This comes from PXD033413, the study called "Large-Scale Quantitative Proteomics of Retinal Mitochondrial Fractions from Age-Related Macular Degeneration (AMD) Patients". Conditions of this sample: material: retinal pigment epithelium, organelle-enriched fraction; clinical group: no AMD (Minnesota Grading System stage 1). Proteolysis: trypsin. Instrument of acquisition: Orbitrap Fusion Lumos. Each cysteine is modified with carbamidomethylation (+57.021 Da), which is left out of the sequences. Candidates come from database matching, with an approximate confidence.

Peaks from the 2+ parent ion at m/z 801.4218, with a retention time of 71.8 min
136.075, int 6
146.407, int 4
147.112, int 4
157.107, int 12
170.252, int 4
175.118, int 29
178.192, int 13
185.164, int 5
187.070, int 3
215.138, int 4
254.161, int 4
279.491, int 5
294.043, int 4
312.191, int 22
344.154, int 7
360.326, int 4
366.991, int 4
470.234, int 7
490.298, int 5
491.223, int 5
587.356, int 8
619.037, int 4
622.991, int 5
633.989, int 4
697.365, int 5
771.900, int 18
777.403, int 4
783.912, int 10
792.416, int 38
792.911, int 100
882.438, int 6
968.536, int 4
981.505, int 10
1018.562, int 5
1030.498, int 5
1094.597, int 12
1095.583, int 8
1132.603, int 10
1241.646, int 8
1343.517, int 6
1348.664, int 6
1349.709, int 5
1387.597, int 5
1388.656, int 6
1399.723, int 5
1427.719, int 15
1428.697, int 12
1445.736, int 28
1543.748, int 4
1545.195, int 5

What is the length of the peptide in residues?
14 amino acid residues.

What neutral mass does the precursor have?
The value is 1600.829 Da, the product of (m/z − 1.00728) and 2.

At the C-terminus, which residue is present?
R, arginine.

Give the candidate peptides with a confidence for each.
RPSENLGQVLFGER
Est. probability: 0.99

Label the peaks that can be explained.
y1 = 175.118 | y9 = 1018.562 | y10 = 1132.603 | y12 = 1348.664 | y13 = 1445.736 | b2 = 254.161 | b4 = 470.234 | b6 = 697.365 | b8 = 882.438 | b9 = 981.505 | b10 = 1094.597 | b11 = 1241.646 | b13 = 1427.719 | y1-18 = 157.107 | y3-17 = 344.154 | y4-17 = 491.223 | y13-17 = 1428.697 | a13 = 1399.723 | p-18^2 = 792.416 | p-17^2 = 792.911 | int. GE = 187.070